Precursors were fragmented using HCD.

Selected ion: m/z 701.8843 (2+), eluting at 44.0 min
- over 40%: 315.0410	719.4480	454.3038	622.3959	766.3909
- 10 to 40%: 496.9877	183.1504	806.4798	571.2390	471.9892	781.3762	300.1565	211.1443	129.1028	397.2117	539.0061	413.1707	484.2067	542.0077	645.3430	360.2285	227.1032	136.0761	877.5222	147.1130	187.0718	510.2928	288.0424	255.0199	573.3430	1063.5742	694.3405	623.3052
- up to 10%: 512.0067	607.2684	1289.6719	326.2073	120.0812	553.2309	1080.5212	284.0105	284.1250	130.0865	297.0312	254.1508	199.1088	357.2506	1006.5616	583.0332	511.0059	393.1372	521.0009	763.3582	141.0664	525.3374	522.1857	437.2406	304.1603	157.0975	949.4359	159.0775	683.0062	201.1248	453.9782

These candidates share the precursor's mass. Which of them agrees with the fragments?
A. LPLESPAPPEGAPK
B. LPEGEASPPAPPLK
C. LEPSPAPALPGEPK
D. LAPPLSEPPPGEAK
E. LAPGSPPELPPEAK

Answer: B
The counts of b and y ions that match are 4 for A, 16 for B, 4 for C, 3 for D and 3 for E.

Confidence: 0.99
What each peak is:
  719.4480 y7
  454.3038 y4
  622.3959 y6
  183.1504 a2
  806.4798 y8
  571.2390 internal PEGEAS
  781.3762 b8
  211.1443 b2
  129.1028 y1-18
  397.2117 b4
  413.1707 internal PEGE
  484.2067 internal PEGEA
  645.3430 y13^2+
  360.2285 y7^2+
  227.1032 internal PE
  877.5222 y9
  147.1130 y1
  187.0718 internal EG
  573.3430 internal PPAPPL
  1063.5742 y11
  1289.6719 y13
  284.1250 internal PEG
  130.0865 y1-17
  199.1088 internal PE-28
  357.2506 y3
  1006.5616 y10
  763.3582 b8-18
  141.0664 internal AS-18
  525.3374 y5
  159.0775 internal AS